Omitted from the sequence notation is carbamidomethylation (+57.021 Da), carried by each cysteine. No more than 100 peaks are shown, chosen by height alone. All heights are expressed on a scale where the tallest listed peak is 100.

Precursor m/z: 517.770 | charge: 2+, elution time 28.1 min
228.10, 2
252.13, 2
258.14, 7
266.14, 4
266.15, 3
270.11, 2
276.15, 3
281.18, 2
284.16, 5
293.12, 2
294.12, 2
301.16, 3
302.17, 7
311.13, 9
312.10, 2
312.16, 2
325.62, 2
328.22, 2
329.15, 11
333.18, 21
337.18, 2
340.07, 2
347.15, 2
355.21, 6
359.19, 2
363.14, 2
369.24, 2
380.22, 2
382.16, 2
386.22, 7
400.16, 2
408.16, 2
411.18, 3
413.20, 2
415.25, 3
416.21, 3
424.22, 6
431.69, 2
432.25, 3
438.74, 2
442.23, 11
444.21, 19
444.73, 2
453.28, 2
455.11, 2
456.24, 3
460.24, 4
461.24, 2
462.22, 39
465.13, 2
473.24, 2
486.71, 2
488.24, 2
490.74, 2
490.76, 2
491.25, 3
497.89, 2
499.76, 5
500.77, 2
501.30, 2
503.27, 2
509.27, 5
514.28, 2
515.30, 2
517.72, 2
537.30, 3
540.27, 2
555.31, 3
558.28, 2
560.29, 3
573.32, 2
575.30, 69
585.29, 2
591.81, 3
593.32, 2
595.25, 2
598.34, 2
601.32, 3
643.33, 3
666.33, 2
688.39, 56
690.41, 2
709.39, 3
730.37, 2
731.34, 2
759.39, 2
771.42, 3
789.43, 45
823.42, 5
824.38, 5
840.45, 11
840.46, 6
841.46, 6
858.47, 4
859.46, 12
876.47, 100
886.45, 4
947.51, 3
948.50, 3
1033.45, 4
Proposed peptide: SASTLIEGEK 99%
Molecular formula: C43H75N11O18
Cleavages seen: 8 of 9
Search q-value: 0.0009
Protein match: Small heat shock protein (CCNA_02341, A0A0H3CAF1)
Position in protein: 141-150
Stretches of unproven order: E9-K10
Fragment assignments: 276.15 is y2+, 333.18 is y3+, 462.22 is y4+, 575.30 is y5+, 688.39 is y6+, 789.43 is y7+, 876.47 is y8+, 438.74 is y8++, 947.51 is y9+, 347.15 is b4+, 460.24 is b5+, 573.32 is b6+, 759.39 is b8+, 258.14 is y2-H2O+, 444.21 is y4-H2O+, 558.28 is y5-NH3+, 771.42 is y7-H2O+, 386.22 is y7-H2O++, 858.47 is y8-H2O+, 228.10 is b3-H2O+, 329.15 is b4-H2O+, 442.23 is b5-H2O+, 555.31 is b6-H2O+, 432.25 is a5+, 284.16 is internal-STL-H2O, 302.17 is internal-STL, 328.22 is internal-TLI

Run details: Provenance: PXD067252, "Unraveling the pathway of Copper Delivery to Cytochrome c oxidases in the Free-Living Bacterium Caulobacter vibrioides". The analysed material came from Caulobacter vibrioides NA1000. The proteins were cleaved with trypsin. The mass spectrometer was timsTOF Pro.